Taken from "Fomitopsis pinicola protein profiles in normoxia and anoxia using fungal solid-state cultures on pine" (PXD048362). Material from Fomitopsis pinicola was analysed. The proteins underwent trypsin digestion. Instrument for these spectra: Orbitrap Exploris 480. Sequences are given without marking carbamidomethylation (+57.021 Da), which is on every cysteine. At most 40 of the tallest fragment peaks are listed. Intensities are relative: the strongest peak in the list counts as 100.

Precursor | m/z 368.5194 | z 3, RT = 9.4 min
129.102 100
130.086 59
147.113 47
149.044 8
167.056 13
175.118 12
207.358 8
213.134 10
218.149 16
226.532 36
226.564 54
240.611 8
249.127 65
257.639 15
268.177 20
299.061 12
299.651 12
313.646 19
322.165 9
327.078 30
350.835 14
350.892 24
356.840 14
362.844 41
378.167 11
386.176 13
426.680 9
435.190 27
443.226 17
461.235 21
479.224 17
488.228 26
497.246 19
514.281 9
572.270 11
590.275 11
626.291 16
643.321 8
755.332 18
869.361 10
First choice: KRNDEENAK
Estimated probability: 99%
Molecular formula: C43H74N16O18; Neutral mass: 1102.536 Da; Order not shown by the fragments: R2-D4, E6-N7
Ion assignments: 129.10 [y(1)-H2O+], 130.09 [y(1)-NH3+], 147.11 [y(1)+], 218.15 [y(2)+], 249.13 [b(4)-NH3++], 257.64 [b(4)++], 268.18 [b(2)-NH3+], 313.65 [b(5)-NH3++], 322.17 [b(5)++], 362.84 [prec-NH3+++], 378.17 [b(6)-NH3++], 386.18 [RND internal], 435.19 [b(7)-NH3++], 443.23 [y(4)-H2O+], 461.24 [y(4)+], 479.22 [b(8)++], 488.23 [y(8)++], 497.25 [b(4)-NH3+], 514.28 [b(4)+], 572.27 [y(5)-H2O+], 590.28 [y(5)+], 626.29 [b(5)-NH3+], 643.32 [b(5)+], 755.33 [b(6)-NH3+], 869.36 [b(7)-NH3+]